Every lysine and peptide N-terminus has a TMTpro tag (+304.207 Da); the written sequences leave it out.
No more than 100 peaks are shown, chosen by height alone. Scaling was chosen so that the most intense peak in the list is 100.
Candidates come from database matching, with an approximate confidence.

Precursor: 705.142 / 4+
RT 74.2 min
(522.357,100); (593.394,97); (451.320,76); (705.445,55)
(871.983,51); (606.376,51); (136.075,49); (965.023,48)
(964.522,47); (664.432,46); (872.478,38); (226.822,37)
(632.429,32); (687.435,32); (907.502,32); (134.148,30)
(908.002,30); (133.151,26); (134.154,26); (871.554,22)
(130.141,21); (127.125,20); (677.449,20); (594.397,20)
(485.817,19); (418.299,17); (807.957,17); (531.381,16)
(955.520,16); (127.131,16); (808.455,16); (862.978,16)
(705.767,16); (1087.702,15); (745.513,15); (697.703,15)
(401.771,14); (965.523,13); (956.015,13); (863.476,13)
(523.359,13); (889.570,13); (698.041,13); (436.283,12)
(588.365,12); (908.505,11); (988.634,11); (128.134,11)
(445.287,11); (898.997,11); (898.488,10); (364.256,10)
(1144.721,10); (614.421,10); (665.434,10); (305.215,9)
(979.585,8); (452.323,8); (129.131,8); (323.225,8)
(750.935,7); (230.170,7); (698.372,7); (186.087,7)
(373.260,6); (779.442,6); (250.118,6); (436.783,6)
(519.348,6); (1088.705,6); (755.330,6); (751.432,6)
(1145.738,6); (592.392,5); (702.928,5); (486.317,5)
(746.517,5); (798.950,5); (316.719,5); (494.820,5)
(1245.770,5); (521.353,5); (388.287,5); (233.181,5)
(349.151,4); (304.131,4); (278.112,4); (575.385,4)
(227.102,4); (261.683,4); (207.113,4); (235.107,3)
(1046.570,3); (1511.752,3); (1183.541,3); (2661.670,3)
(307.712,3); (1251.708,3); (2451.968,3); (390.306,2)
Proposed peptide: IITIGSVVGTM(+15.99)GNGGQANYAAAK (confidence 99%)
PTMs: oxidation on M11
Theoretical neutral mass: 2816.5352 Da
Bonds covered: 13 of 22
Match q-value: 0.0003
Observed mass: 2816.539 Da
Peak labels: 451.32 -> y1 +K | 522.36 -> y2 +A | 261.68 -> y2++ | 593.39 -> y3 +A | 664.43 -> y4 +A | 418.30 -> b1 +I | 531.38 -> b2 +I | 632.43 -> b3 +T | 745.51 -> b4 +I | 889.57 -> b6 +GS | 988.63 -> b7 +V | 1087.70 -> b8 +V | 1144.72 -> b9 +G | 1245.77 -> b10 +T | 575.39 -> y3-H2O | 614.42 -> b3-H2O | 871.55 -> b6-H2O | 390.31 -> a1 | 186.09 -> internal GQ | 207.11 -> internal YA-CO | 235.11 -> internal YA | 250.12 -> internal NY-CO | 278.11 -> internal NY | 349.15 -> internal ANY | 136.08 -> Imm-Y | 305.22 -> whole tag | 127.13 -> tag reporter | 127.13 -> tag reporter | 128.13 -> tag reporter | 129.13 -> tag reporter | 130.14 -> tag reporter | 133.15 -> tag reporter | 134.15 -> tag reporter | 134.15 -> tag reporter | 452.32 -> y1 isotope | 523.36 -> y2 isotope | 594.40 -> y3 isotope | 665.43 -> y4 isotope | 746.52 -> b4 isotope | 1088.71 -> b8 isotope

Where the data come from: Digest: trypsin. Mass spectrometer used: Orbitrap Fusion Lumos.